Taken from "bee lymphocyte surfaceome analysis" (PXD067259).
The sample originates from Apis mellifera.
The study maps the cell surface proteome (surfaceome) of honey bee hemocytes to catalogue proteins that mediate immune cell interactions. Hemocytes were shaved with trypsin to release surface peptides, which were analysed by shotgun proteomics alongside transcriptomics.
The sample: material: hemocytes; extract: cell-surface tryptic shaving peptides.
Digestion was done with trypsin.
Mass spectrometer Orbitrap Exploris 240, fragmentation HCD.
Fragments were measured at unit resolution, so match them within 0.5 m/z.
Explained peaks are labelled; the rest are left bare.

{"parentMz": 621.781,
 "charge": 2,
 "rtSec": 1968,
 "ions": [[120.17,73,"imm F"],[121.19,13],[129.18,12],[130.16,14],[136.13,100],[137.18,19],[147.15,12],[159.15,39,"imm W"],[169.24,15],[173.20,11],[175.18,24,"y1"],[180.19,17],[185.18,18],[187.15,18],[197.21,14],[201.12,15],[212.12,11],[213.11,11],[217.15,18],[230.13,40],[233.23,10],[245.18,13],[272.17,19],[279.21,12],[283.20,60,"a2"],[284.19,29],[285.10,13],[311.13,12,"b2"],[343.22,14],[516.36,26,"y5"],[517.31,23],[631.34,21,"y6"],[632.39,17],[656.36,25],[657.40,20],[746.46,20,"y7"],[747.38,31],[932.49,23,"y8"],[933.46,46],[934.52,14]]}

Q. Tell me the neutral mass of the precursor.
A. Taking the proton mass 1.00728 off the m/z and then multiplying by 2 gives 1241.547 Da.

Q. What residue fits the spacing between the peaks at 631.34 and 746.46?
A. The difference is 115.12, which corresponds to aspartate (D), residue mass 115.03.

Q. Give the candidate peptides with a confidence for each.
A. YFWDDGNGLR [0.99]

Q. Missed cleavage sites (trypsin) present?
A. No.

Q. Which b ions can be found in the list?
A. b2.